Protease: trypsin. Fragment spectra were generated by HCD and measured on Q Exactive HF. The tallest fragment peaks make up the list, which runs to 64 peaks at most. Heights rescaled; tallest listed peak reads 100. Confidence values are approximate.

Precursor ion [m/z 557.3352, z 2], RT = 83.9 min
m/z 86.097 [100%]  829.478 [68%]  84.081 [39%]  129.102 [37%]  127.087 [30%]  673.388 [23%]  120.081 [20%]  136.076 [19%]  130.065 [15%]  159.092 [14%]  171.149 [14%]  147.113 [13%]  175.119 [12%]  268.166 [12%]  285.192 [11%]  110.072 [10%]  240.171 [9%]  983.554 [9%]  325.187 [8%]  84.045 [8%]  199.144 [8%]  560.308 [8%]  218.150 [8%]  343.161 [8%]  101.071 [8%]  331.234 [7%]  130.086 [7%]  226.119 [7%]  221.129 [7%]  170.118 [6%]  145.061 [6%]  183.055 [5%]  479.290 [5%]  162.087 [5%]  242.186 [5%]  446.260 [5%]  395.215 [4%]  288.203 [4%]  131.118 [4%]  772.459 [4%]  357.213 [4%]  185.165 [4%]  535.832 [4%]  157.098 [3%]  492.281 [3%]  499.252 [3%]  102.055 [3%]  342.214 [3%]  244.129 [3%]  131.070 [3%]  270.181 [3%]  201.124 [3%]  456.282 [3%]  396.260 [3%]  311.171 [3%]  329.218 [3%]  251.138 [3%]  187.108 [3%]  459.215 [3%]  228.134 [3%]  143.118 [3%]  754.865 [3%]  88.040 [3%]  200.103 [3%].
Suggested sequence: LK[Carbamyl]GVLNDLAK
Confidence: toss-up, 55%
Alternatives: [Carbamyl]-LKGVLNDLAK - long shot, 35%
These differ only in where the modification sits.
Peak identities (best match): y1 147.113, y2 218.150, y3 331.234, y4 446.260, y5 560.308, y6 673.388, y7 772.459, y8 829.478, b2 285.192, b3 342.214, y1-H2O 129.102, y1-NH3 130.086, y2-NH3 201.124, y9-NH3 983.554, y9-NH3 2+ 492.281, b2-NH3 268.166, b3-NH3 325.187, GV internal 157.098, LN internal 228.134, GVL internal 270.181, LND internal 343.161, Imm-K-NH3 84.081, Imm-L/I 86.097, Imm-D 88.040